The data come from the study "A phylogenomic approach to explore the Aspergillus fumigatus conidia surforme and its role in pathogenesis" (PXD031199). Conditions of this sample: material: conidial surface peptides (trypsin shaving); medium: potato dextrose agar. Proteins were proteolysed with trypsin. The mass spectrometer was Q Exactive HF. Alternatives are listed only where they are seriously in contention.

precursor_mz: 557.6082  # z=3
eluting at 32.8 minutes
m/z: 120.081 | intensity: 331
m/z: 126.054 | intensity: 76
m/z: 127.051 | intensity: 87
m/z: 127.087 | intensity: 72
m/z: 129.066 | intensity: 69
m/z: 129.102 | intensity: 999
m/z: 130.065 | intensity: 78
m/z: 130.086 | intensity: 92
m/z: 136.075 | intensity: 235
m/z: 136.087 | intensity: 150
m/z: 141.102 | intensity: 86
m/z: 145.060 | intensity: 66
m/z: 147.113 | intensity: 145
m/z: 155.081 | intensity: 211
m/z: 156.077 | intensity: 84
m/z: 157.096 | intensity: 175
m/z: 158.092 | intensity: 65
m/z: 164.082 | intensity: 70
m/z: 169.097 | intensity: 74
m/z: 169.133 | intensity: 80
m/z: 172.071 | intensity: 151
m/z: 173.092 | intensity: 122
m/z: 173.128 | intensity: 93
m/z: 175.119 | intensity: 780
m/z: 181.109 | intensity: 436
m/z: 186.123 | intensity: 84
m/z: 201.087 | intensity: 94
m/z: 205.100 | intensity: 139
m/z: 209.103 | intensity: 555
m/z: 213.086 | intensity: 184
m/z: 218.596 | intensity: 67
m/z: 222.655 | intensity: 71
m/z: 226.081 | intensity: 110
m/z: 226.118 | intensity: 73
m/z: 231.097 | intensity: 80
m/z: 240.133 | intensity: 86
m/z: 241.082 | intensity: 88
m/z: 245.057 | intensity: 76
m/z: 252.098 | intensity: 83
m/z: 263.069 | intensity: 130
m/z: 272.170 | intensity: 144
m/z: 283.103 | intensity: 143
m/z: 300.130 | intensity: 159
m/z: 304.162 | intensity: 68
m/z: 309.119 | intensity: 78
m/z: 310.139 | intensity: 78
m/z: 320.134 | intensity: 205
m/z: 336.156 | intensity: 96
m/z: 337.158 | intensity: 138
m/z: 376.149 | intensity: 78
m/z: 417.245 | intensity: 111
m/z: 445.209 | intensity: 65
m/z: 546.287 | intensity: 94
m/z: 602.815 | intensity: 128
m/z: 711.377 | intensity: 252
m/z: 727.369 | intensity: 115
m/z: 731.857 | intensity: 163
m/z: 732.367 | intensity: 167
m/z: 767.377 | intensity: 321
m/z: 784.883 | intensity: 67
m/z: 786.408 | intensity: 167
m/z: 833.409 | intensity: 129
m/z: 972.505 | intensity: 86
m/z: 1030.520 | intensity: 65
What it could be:
1. HAEESGASVTRELER: high
Chemical formula: C67H111N23O27
Share of listed intensity explained: 33%
Bond coverage: 7 of 14
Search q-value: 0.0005
Observed mass: 1669.803 Da
Stretches of unproven order: S5-R11
Peak identities: 158.092 y1-NH3 | 175.119 y1 | 181.109 a2 | 209.103 b2 | 304.162 y2 | 320.134 b3-H2O | 376.149 b8-H2O++ | 417.245 y3 | 546.287 y4 | 602.815 y11++ | 731.857 y13++ | 767.377 y14++ | 786.408 y6-NH3 | 972.505 y8-NH3